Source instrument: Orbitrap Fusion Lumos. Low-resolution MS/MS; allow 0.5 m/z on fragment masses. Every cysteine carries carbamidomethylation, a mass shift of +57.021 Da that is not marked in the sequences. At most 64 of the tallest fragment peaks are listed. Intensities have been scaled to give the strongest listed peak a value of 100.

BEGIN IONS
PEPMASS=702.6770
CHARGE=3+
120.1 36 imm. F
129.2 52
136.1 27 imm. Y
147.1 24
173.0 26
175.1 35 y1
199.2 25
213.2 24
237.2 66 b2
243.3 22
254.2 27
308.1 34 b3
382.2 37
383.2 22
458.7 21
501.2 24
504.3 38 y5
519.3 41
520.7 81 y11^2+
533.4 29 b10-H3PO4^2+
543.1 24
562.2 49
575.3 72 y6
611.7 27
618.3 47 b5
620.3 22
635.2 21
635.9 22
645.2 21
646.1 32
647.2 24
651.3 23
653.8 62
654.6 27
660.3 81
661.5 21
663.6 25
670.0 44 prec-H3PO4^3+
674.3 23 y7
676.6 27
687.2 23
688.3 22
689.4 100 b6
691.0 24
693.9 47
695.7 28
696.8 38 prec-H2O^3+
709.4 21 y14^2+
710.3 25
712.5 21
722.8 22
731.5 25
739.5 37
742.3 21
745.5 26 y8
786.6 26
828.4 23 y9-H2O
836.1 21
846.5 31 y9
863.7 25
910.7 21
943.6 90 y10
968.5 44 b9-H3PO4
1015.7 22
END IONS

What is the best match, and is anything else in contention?
VHAYFAPVT[Phospho]PPTAVAGSGQR (confidence 99%)